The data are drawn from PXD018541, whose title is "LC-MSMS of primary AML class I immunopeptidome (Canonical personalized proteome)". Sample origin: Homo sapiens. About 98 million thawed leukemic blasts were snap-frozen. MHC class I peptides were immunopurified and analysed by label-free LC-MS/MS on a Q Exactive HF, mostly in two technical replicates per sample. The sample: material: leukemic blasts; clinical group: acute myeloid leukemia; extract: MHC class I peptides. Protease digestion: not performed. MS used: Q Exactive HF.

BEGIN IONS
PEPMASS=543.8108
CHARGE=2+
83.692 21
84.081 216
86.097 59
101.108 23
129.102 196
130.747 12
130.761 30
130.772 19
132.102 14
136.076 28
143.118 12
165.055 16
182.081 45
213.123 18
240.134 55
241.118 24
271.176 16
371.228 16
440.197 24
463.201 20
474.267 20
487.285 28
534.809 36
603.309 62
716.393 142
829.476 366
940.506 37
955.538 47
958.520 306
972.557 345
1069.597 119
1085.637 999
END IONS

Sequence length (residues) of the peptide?
9 residues long.

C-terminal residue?
The residue is leucine or isoleucine (L/I).

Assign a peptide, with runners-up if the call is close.
1. KELLEREGL | very high

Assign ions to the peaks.
84.081 K-NH3 immonium | 86.097 L/I immonium | 101.108 a1 | 132.102 y1 | 240.134 b2-H2O | 241.118 b2-NH3 | 371.228 b3 | 474.267 y4 | 534.809 parent-H2O 2+ | 603.309 y5 | 716.393 y6 | 829.476 y7 | 940.506 y8-H2O | 958.520 y8

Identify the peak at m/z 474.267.
You are looking at y4 at m/z 474.267, which corresponds to the last 4 residues (REGL), charge 1+.

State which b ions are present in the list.
b3.

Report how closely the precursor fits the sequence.
We calculate m/z 543.8113, so the error is -0.9 ppm.

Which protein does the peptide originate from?
Protein OS-9 (OS9, Q13438), residues 577 to 585.